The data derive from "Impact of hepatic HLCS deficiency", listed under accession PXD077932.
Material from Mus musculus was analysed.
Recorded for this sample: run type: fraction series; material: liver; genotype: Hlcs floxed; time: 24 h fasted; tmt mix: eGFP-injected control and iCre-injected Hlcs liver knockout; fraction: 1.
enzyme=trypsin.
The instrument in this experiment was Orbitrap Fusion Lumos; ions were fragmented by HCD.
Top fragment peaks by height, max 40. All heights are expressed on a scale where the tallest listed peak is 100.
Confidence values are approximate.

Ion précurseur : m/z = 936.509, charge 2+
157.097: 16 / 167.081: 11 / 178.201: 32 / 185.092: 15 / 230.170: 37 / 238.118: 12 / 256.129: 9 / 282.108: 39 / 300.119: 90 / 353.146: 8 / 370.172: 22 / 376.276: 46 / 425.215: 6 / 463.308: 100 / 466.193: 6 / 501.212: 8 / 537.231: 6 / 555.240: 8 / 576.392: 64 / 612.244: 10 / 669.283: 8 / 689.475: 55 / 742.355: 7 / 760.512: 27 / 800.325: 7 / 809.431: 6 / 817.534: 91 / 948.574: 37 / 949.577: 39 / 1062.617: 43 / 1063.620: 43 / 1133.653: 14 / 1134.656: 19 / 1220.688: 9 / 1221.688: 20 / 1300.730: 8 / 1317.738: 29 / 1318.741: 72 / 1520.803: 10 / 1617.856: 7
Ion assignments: 157.097 b(2); 167.081 int PS-H2O; 185.092 int PS; 230.170 whole tag; 238.118 int PSA-H2O; 256.129 int PSA; 282.108 int PSD-H2O; 300.119 int PSD; 370.172 int PSAN; 376.276 y(1); 463.308 y(2); 501.212 int PSANM; 555.240 int PSDPSA; 576.392 y(3); 689.475 y(4); 760.512 y(5); 817.534 y(6); 948.574 y(7); 949.577 y(7) iso1; 1062.617 y(8); 1063.620 y(8) iso1; 1133.653 y(9); 1134.656 y(9) iso1; 1220.688 y(10); 1317.738 y(11)
Top hit: VGVPSDPSANMGALISK[+229.1629], secure, 99%
Mods: a TMT 6/10/11-plex tag on K17 | Elemental formula: C78[13C]4H139N20[15N]O26S | Calculated monoisotopic mass: 1871.0025 Da | Explained intensity: 81% | Cleavages seen: 12 of 16 | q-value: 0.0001 | From protein: 2-aminomuconic semialdehyde dehydrogenase (Aldh8a1, Q8BH00) | Protein positions: 316-332 | Precursor neutral mass: 1871.003 Da | Residues the ladder does not order: V1-G2, V3-D6